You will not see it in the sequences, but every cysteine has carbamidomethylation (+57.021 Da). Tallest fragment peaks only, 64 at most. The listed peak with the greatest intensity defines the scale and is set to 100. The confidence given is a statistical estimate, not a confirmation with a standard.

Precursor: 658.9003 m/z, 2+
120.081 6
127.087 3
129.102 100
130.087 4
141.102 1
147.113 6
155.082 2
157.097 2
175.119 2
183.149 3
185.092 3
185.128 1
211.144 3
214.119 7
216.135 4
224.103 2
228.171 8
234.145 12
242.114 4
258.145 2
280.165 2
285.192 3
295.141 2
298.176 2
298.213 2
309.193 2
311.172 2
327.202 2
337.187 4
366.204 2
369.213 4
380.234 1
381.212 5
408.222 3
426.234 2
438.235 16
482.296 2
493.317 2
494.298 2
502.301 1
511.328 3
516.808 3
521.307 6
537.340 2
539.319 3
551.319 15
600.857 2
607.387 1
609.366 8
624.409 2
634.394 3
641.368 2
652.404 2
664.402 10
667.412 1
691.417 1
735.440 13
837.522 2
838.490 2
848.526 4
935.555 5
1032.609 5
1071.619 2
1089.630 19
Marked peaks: 120.081 (F immonium), 127.087 (int. GP-CO), 129.102 (y1-H2O), 130.087 (y1-NH3), 147.113 (y1), 155.082 (int. GP), 157.097 (int. PS-CO), 185.092 (int. PS), 185.128 (int. IA), 211.144 (b2-NH3), 216.135 (y2-H2O), 224.103 (int. GPS-H2O), 228.171 (b2), 234.145 (y2), 242.114 (int. GPS), 280.165 (int. PSI-H2O), 285.192 (b3), 298.176 (int. PSI), 298.213 (int. IAL), 327.202 (b7++), 369.213 (int. PSIA), 381.212 (y3), 438.235 (y4), 482.296 (int. PSIAL), 516.808 (y10++), 551.319 (y5), 600.857 (y12-NH3++), 609.366 (y12++), 664.402 (y6), 735.440 (y7), 848.526 (y8), 935.555 (y9), 1032.609 (y10), 1071.619 (y11-H2O), 1089.630 (y11)
Rank 1: VKGPSIALLGFSK
Probability: 99%
Mods: none | Molecular formula: C62H105N15O16 | Matched intensity: 80% | Order taken from the database: none

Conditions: Sample conditions: run type: standard. The peptide ions were fragmented by HCD. The sample consists of synthetic peptides.